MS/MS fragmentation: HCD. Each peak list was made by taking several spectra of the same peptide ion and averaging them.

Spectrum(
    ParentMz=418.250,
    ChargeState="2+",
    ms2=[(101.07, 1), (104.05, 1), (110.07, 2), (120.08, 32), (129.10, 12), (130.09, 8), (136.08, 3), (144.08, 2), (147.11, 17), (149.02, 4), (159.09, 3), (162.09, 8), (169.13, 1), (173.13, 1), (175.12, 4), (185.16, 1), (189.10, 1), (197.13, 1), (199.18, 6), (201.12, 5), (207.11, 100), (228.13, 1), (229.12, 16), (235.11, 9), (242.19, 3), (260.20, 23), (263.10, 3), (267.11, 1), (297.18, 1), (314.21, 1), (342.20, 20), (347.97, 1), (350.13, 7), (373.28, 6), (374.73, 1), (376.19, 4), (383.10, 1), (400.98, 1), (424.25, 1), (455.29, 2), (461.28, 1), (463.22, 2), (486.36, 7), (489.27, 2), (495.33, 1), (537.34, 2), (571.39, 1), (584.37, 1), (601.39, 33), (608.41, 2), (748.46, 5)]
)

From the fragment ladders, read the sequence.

The precursor ion at m/z 418.250 carries charge 2+, so its neutral mass is 834.485 Da.

Reading the y ions from the C-terminus, with water plus a proton (19.018) as the start:
y1 147.11: +128.09 = K
y2 260.20: +113.09 = L/I
y3 373.28: +113.08 = L/I
y4 486.36: +113.08 = L/I
y5 601.39: +115.03 = D
y6 748.46: +147.07 = F
Subtract the last y ion from the whole peptide (MH+): 87.03 = S

b series from the N-terminal end, starting value H+ (1.007):
b2 235.11: +234.10 = a gap that fits A + Y, or F + S, or H + P (order open)
b3 350.13: +115.02 = D
b4 463.22: +113.09 = L/I
Delta mass, final b ion to full peptide (MH+ minus water): 354.26 = a stretch that the mass alone does not identify

SFDLIIK matches; calculated mass 834.485 Da. These steps cannot tell L from I.

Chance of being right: 0.99
Fragment assignments: 147.11: y1; 260.20: y2; 373.28: y3; 486.36: y4; 601.39: y5; 748.46: y6; 374.73: y6(2+); 235.11: b2; 350.13: b3; 463.22: b4; 129.10: y1-H2O; 130.09: y1-NH3; 242.19: y2-H2O; 584.37: y5-NH3; 207.11: a2; 201.12: int DL-CO; 229.12: int DL; 263.10: int FD; 342.20: int DLI; 376.19: int FDL; 455.29: int DLII; 489.27: int FDLI; 120.08: F immonium